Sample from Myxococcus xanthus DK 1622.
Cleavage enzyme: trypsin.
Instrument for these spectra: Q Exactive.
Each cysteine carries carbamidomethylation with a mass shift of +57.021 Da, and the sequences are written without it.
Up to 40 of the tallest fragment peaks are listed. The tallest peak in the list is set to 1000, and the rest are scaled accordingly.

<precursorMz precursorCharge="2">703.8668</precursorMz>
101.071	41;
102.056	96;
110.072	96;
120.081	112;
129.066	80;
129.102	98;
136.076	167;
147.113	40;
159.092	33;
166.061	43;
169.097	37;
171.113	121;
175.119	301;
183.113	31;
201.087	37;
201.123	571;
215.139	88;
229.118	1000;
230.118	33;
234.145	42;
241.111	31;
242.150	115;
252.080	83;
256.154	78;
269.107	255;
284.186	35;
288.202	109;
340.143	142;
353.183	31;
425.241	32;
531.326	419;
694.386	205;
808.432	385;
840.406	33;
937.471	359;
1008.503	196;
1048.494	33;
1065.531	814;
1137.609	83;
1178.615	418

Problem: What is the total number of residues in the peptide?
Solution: Length: 13 residues.

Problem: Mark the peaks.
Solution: 175.119 [y1 +R] | 288.202 [y2 +L] | 531.326 [y5 +GSV] | 694.386 [y6 +Y] | 808.432 [y7 +N] | 937.471 [y8 +E] | 1008.503 [y9 +A] | 1065.531 [y10 +G] | 1178.615 [y11 +L] | 229.118 [b2 +VE] | 1048.494 [y10-NH3] | 201.123 [a2] | 101.071 [internal GA-CO] | 129.066 [internal GA] | 171.113 [internal LG] | 201.087 [internal AE] | 242.150 [internal LGA] | 102.056 [E immonium] | 136.076 [Y immonium]

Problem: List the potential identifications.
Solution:
* VELGAENYGSVLR (0.99)

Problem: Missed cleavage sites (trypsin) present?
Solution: The peptide contains none.